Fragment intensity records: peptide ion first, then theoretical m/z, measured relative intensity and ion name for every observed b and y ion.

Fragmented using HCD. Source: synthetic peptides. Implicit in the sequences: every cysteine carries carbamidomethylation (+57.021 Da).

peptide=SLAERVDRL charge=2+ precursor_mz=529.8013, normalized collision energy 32
132.102 = 4 "y1" | 201.123 = 48 "b2" | 272.160 = 11 "b3" | 288.203 = 62 "y2" | 329.703 = 34 "y5^2"
386.203 = 4 "b7^2" | 394.225 = 3 "y6^2" | 401.203 = 2 "b4" | 403.230 = 8 "y3" | 429.743 = 7 "y7^2"
464.254 = 40 "b8^2" | 486.285 = 3 "y8^2" | 502.298 = 17 "y4" | 557.304 = 12 "b5" | 656.373 = 3 "b6"
771.400 = 100 "b7" | 858.479 = 4 "y7"

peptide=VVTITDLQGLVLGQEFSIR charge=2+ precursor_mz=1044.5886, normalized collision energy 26
175.119 = 17 "y1" | 199.144 = 6 "b2" | 300.192 = 23 "b3" | 375.235 = 18 "y3" | 522.303 = 16 "y4"
629.350 = 20 "b6" | 651.346 = 8 "y5" | 742.435 = 9 "b7" | 779.405 = 20 "y6" | 836.426 = 90 "y7"
927.515 = 7 "b9" | 949.510 = 87 "y8" | 1040.599 = 19 "b10" | 1048.579 = 53 "y9" | 1139.667 = 9 "b11"
1161.663 = 19 "y10" | 1218.684 = 100 "y11" | 1346.743 = 44 "y12" | 1459.827 = 17 "y13" | 1574.854 = 17 "y14"
1675.901 = 10 "y15"

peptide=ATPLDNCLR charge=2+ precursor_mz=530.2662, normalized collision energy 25
173.092 = 4 "b2" | 175.119 = 1 "y1" | 270.145 = 1 "b3" | 288.203 = 1 "y2" | 383.229 = 1 "b4"
395.697 = 1 "y6^2" | 444.224 = 100 "y7^2" | 448.234 = 1 "y3" | 494.748 = 2 "y8^2" | 498.256 = 1 "b5"
562.277 = 2 "y4" | 677.304 = 8 "y5" | 790.388 = 4 "y6" | 887.440 = 13 "y7"

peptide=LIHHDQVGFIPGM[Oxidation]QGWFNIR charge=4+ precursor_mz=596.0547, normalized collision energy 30
175.119 = 14 "y1" | 227.175 = 10 "b2" | 288.203 = 8 "y2" | 364.234 = 3 "b3" | 368.200 = 3 "y5^2"
372.693 = 22 "b6^2" | 402.246 = 29 "y3" | 422.227 = 15 "b7^2" | 450.738 = 34 "b8^2" | 524.272 = 90 "b9^2"
549.314 = 100 "y4" | 580.814 = 44 "b10^2" | 611.295 = 38 "y10^2" | 616.320 = 4 "b5" | 657.851 = 25 "b12^2"
731.369 = 4 "b13^2" | 735.394 = 60 "y5" | 744.379 = 18 "b6" | 792.415 = 100 "y6" | 843.447 = 12 "b7"
900.469 = 25 "b8" | 920.474 = 49 "y7" | 1047.537 = 61 "b9" | 1124.531 = 4 "y9" | 1160.621 = 44 "b10"
1221.583 = 3 "y10"

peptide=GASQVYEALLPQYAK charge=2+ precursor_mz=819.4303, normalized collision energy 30
129.066 = 5 "b2" | 147.113 = 27 "y1" | 216.098 = 22 "b3" | 218.150 = 7 "y2" | 344.156 = 11 "b4"
381.213 = 17 "y3" | 443.225 = 16 "b5" | 606.325 = 100 "y5" | 719.409 = 27 "y6" | 806.368 = 7 "b8"
832.493 = 12 "y7" | 903.530 = 22 "y8" | 1032.572 = 26 "y9" | 1195.636 = 53 "y10" | 1294.704 = 15 "y11"

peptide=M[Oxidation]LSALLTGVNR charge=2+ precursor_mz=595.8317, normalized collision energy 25
175.119 = 3 "y1" | 261.127 = 80 "b2" | 289.162 = 10 "y2" | 330.195 = 1 "y6^2" | 348.159 = 22 "b3"
386.737 = 1 "y7^2" | 388.230 = 4 "y3" | 419.196 = 19 "b4" | 445.252 = 35 "y4" | 465.772 = 1 "y9^2"
522.314 = 1 "y10^2" | 532.280 = 24 "b5" | 546.299 = 63 "y5" | 645.364 = 11 "b6" | 659.383 = 70 "y6"
746.412 = 6 "b7" | 772.468 = 44 "y7" | 803.433 = 1 "b8" | 843.505 = 45 "y8" | 902.502 = 2 "b9"
930.537 = 100 "y9" | 1016.544 = 1 "b10" | 1043.621 = 5 "y10"

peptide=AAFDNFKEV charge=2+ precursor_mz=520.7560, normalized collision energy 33
118.086 = 36 "y1" | 143.081 = 100 "b2" | 290.150 = 8 "b3" | 375.224 = 76 "y3" | 449.719 = 16 "y7^2"
522.292 = 32 "y4" | 636.335 = 59 "y5" | 666.288 = 8 "b6" | 751.362 = 100 "y6" | 898.430 = 74 "y7"
923.426 = 15 "b8" | 969.468 = 18 "y8"

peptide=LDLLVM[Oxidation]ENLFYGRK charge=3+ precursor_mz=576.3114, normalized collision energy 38
147.113 = 24 "y1" | 229.118 = 100 "b2" | 342.202 = 48 "b3" | 360.235 = 22 "y3" | 455.286 = 4 "b4"
523.299 = 55 "y4" | 587.290 = 20 "y9^2" | 636.824 = 13 "y10^2" | 670.367 = 75 "y5" | 693.366 = 7 "y11^2"
783.451 = 31 "y6" | 897.494 = 48 "y7" | 1026.537 = 47 "y8" | 1173.572 = 19 "y9"

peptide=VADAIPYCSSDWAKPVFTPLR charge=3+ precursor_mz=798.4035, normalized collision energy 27
171.113 = 5 "b2" | 286.140 = 9 "b3" | 357.177 = 23 "b4" | 385.256 = 2 "y3" | 470.261 = 9 "b5"
829.493 = 12 "y7" | 832.417 = 5 "y14^2" | 913.948 = 3 "y15^2" | 954.453 = 3 "b17^2" | 957.588 = 3 "y8"
962.475 = 100 "y16^2" | 1019.017 = 4 "y17^2" | 1028.625 = 4 "y9" | 1112.049 = 5 "y19^2" | 1147.567 = 3 "y20^2"
1214.704 = 2 "y10"

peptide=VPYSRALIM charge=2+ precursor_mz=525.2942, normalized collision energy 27
150.058 = 14 "y1" | 197.128 = 7 "b2" | 263.142 = 9 "y2" | 337.685 = 1 "b6^2" | 360.192 = 1 "b3"
376.226 = 1 "y3" | 394.227 = 7 "b7^2" | 427.234 = 1 "y7^2" | 447.224 = 1 "b4" | 450.769 = 7 "b8^2"
475.760 = 100 "y8^2" | 603.365 = 1 "y5" | 690.397 = 9 "y6" | 787.446 = 12 "b7" | 853.460 = 24 "y7"
900.530 = 8 "b8" | 950.513 = 15 "y8"

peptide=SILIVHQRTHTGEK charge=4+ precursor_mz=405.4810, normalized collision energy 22
147.113 = 1 "y1" | 201.123 = 8 "b2" | 276.155 = 1 "y2" | 314.207 = 1 "b3" | 333.177 = 1 "y3"
365.188 = 1 "y9^3" | 398.211 = 7 "y10^3" | 414.720 = 1 "y7^2" | 434.225 = 1 "y4" | 435.906 = 11 "y11^3"
473.600 = 100 "y12^3" | 478.749 = 3 "y8^2" | 491.604 = 1 "b13^3" | 511.295 = 2 "y13^3" | 547.279 = 8 "y9^2"
571.283 = 1 "y5" | 596.813 = 24 "y10^2" | 653.355 = 5 "y11^2" | 672.331 = 1 "y6" | 709.897 = 1 "y12^2"